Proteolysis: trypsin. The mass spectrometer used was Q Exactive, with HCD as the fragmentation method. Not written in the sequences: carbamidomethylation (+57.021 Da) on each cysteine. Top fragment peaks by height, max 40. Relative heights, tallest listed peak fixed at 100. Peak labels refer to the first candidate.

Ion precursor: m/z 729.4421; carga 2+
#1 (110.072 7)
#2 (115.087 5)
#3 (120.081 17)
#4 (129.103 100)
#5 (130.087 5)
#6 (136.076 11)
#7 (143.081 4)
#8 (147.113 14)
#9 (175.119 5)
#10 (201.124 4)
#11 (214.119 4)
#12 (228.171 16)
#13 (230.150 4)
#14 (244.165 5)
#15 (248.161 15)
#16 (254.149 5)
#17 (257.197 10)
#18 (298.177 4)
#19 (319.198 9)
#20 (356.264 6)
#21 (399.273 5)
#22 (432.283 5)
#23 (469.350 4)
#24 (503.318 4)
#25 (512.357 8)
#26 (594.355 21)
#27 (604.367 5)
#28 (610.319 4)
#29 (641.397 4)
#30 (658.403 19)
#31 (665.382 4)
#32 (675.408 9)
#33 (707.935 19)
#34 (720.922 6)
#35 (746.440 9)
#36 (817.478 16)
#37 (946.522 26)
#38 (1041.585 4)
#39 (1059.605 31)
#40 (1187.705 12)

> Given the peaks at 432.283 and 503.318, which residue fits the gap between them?
Subtraction gives 71.035, which matches the residue mass of alanine (A) (71.037).

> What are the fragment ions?
m/z 147.113: y1 +K
m/z 248.161: y2 +T
m/z 319.198: y3 +A
m/z 432.283: y4 +L
m/z 503.318: y5 +A
m/z 604.367: y6 +T
m/z 675.408: y7 +A
m/z 746.440: y8 +A
m/z 817.478: y9 +A
m/z 946.522: y10 +E
m/z 1059.605: y11 +L
m/z 1187.705: y12 +K
m/z 594.355: y12^2
m/z 658.403: y13^2 +K
m/z 143.081: b1 +[+43.0058]-V
m/z 399.273: b3 +KK
m/z 512.357: b4 +L
m/z 641.397: b5 +E
m/z 129.103: y1-18
m/z 130.087: y1-17
m/z 230.150: y2-18
m/z 1041.585: y11-18
m/z 254.149: b2-17
m/z 115.087: a1
m/z 720.922: p-17^2
m/z 214.119: int(AAA)
m/z 257.197: int(KK)

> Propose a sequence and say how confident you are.
[+43.0058]-VKKLEAAATALATK
Conf.: probable

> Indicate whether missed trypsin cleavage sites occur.
2: after K2 and K3.

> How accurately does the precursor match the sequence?
Theoretical m/z = 729.4379, thus error = +5.7 ppm.

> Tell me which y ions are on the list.
y1, y2, y3, y4, y5, y6, y7, y8, y9, y10, y11, y12 and y13.

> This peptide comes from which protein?
Large ribosomal subunit protein uL4 (Rpl4, Q9D8E6), residues 351 to 364.